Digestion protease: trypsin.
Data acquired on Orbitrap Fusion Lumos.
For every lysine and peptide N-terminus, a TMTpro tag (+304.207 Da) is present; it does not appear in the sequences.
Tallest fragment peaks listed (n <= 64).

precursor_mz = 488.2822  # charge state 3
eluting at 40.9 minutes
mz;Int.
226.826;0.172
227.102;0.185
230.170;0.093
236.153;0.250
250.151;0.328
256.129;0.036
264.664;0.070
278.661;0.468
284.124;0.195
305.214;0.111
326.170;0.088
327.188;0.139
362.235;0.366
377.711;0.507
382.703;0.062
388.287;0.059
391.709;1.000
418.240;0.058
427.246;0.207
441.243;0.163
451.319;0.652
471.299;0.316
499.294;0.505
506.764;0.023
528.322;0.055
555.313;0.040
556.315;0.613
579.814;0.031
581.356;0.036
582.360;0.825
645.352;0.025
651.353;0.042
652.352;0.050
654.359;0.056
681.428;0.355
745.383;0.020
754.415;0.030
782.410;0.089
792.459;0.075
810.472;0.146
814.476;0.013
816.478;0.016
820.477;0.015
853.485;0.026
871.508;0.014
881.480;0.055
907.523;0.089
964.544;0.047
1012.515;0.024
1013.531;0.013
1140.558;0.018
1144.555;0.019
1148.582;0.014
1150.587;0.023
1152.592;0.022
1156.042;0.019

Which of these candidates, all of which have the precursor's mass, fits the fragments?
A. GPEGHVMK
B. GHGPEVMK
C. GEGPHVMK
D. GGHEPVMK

The answer is B. Series b and y, matched ions: 11 for A, 18 for B, 11 for C and 13 for D.

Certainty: 99%
Ion assignments:
- 227.102: internal-PE
- 250.151: b2++
- 278.661: b3++
- 284.124: internal-GPE
- 305.214: tag ion
- 326.170: internal-PEV
- 327.188: b4++
- 362.235: b1
- 382.703: b5-H2O++
- 391.709: b5++
- 441.243: b6++
- 451.319: y1
- 471.299: a2
- 499.294: b2
- 506.764: b7++
- 528.322: a3
- 556.315: b3
- 582.360: y2
- 681.428: y3
- 754.415: a5
- 782.410: b5
- 792.459: y4-H2O
- 810.472: y4
- 853.485: a6
- 881.480: b6
- 907.523: y5
- 964.544: y6
- 1012.515: b7